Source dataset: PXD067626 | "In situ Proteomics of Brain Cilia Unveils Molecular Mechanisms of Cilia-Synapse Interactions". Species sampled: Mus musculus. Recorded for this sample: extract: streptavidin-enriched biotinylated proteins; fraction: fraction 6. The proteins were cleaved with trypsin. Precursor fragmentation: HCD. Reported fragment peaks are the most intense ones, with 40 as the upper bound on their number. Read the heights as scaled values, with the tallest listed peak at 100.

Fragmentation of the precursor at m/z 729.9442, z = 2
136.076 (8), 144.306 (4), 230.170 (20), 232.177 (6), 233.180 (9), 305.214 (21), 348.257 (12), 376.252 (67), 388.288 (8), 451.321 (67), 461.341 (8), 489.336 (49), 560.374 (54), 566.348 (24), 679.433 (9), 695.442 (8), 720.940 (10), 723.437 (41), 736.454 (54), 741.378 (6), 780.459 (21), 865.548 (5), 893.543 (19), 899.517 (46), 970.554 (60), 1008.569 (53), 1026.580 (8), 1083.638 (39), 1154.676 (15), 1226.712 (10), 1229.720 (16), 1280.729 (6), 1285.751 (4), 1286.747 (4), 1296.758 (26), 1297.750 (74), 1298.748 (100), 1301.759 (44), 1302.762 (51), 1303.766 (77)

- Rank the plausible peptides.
  (tmtpro)-AIAYGLDK(tmtpro) (confidence 85%) or (tmtpro)-ALAYGLDK(tmtpro) (confidence 10%)
These differ only by I and L, which have the same mass.

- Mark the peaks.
  - Y immonium, 136.076
- cleaved tag, 305.214
- a1, 348.257
- b1, 376.252
- y1, 451.321
- a2, 461.341
- b2, 489.336
- b3, 560.374
- y2, 566.348
- y3, 679.433
- a4, 695.442
- prec-H2O++, 720.940
- b4, 723.437
- y4, 736.454
- b5, 780.459
- a6, 865.548
- b6, 893.543
- y5, 899.517
- y6, 970.554
- b7, 1008.569
- y7, 1083.638

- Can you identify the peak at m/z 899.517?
  The ion at m/z 899.517 is y5, corresponding to the last 5 residues (YGLDK), charge 1+.

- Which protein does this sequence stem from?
  Heat shock 70 kDa protein 1-like (Hspa1l, P16627), residues 182 to 189 (other genes whose proteins hold it: 8).

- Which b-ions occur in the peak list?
  b1, b2, b3, b4, b5, b6 and b7.